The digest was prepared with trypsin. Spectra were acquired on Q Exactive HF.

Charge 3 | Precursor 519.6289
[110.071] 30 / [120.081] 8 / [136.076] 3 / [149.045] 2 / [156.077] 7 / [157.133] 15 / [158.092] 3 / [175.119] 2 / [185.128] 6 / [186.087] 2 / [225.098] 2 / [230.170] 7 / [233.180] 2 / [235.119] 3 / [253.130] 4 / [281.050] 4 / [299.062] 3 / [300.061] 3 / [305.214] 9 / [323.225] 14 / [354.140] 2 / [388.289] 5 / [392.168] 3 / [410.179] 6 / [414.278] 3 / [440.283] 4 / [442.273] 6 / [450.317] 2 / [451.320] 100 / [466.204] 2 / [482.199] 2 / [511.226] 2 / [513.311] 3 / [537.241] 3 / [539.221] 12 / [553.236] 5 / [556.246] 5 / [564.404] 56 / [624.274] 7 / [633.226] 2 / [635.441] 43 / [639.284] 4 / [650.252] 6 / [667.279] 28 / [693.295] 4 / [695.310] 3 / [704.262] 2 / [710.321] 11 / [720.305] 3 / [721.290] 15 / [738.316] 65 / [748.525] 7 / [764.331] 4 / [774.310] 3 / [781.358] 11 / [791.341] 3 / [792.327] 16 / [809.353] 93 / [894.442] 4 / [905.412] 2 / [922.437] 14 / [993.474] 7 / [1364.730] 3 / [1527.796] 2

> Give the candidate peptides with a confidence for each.
NASHEQAAIALK[TMTpro] [0.99]

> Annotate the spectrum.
{"y1": 451.320, "b8": 809.353, "b7": 738.316, "y2": 564.404, "y3": 635.441, "imm. H": 110.071, "b6": 667.279, "b8-NH3": 792.327, "internal-AI-CO": 157.133, "b7-NH3": 721.290, "b9": 922.437, "b5": 539.221, "a8": 781.358, "a7": 710.321, "whole tag": 305.214, "b10": 993.474, "y4": 748.525, "b4": 410.179, "b6-NH3": 650.252, "internal-AI": 185.128, "a9": 894.442, "a6": 639.284, "b8-H2O": 791.341, "b4-H2O": 392.168, "b7-H2O": 720.305, "a2": 158.092, "b2": 186.087, "internal-SHEQ": 482.199, "b9-NH3": 905.412, "a5": 511.226, "internal-SHE": 354.140, "internal-HEQA": 466.204, "internal-SH": 225.098}